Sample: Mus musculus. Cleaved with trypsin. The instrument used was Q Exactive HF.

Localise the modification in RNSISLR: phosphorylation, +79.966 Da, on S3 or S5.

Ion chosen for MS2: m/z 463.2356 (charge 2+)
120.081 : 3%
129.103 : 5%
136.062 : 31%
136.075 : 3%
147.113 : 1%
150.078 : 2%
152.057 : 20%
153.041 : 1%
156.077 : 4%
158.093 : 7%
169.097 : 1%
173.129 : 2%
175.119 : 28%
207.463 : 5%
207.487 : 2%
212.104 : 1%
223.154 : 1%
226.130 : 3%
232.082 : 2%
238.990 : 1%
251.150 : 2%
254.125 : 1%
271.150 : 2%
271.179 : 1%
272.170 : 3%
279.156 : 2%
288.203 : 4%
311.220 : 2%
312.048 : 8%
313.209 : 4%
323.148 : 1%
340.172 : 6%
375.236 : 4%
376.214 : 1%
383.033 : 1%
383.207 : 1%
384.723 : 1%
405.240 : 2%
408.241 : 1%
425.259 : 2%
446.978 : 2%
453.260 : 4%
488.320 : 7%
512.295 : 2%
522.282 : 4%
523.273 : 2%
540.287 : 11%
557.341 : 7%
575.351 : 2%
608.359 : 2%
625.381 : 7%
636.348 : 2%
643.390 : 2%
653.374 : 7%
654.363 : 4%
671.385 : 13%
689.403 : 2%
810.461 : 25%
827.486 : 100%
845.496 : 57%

y3 at 375.236 and y4 at 488.320 can be explained by S3 but not by S5. The position is S3, as in RNS(+79.97)ISLR.

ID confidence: 0.99
Peak identities: {"y1": 175.119, "y6-H3PO4": 671.385, "b5-H3PO4": 540.287, "y4": 488.320, "b6-H3PO4": 653.374, "y1-NH3": 158.093, "y5-H3PO4": 557.341, "b3-H3PO4": 340.172, "b4-H3PO4": 453.260, "y2": 288.203, "y3": 375.236, "b2": 271.150, "y2-NH3": 271.179, "b2-NH3": 254.125}